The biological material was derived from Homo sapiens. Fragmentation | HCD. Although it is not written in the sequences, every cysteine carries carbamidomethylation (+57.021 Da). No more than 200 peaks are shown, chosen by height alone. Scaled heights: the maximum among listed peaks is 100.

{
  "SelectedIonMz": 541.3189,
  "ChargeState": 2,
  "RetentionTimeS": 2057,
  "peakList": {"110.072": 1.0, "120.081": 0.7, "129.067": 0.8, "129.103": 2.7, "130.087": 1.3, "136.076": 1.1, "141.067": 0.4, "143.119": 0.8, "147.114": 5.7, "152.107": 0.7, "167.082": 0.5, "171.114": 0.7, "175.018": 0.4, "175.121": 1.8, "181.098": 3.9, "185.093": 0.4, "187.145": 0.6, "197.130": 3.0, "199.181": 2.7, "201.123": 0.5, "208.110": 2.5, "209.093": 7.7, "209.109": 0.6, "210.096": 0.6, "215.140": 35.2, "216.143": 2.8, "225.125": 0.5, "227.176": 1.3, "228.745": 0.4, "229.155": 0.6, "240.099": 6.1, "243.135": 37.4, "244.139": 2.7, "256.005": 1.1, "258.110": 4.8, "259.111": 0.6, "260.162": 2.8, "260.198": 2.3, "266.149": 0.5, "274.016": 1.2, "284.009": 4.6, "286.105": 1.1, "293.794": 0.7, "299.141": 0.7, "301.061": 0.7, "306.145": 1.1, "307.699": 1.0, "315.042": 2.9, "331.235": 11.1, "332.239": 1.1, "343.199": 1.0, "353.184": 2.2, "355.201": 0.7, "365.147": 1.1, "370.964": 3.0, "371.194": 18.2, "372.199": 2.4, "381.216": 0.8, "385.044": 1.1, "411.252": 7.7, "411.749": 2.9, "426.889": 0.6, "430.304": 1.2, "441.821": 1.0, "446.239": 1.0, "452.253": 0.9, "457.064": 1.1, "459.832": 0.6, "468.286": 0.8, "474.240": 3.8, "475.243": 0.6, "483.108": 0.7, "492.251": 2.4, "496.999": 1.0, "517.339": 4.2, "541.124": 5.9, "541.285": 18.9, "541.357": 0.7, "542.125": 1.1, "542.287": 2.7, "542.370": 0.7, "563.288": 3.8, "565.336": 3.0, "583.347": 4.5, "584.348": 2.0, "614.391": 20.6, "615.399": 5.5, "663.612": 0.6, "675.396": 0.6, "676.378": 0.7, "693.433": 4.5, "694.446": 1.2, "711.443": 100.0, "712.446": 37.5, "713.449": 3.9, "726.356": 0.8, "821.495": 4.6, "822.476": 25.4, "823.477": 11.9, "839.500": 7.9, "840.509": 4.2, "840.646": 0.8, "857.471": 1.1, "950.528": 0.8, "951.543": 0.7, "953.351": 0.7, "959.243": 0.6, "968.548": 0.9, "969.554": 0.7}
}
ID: LEQPPSVALK (99%)
Elemental formula: C49H84N12O15 | Cleavages seen: 9 of 9 | Source protein: Nuclear factor of activated T-cells, cytoplasmic 1 (NFATC1, O95644) | Position in protein: 340-349 | Protein's organism: Homo sapiens | Precursor neutral mass: 1080.623 Da | Stretches of unproven order: none
Peaks accounted for: y1-H2O 129.10; y1-NH3 130.09; internal-VA-CO 143.12; y1 147.11; internal-PS-H2O 167.08; internal-VA 171.11; internal-PS 185.09; a2 215.14; a2 M+1 216.14; b2-H2O 225.13; internal-EQ-H2O 240.10; b2 243.14; b2 M+1 244.14; internal-EQ 258.11; internal-EQ M+1 259.11; y2 260.20; y6^2 307.70; y3 331.24; y3 M+1 332.24; a3 343.20; b3-H2O 353.18; internal-PSVA 355.20; b3 371.19; b3 M+1 372.20; internal-PPSV 381.22; y8-H2O^2 411.25; y4 430.30; internal-PPSVA 452.25; internal-PSVAL 468.29; y5 517.34; internal-PPSVAL 565.34; y6 614.39; y6 M+1 615.40; y7-H2O 693.43; y7 711.44; y7 M+1 712.45; y7 M+2 713.45; y8-H2O 821.50; y8-NH3 822.48; y8-NH3 M+1 823.48; y8 839.50; y8 M+1 840.51; y9-H2O 950.53; y9 968.55; y9 M+1 969.55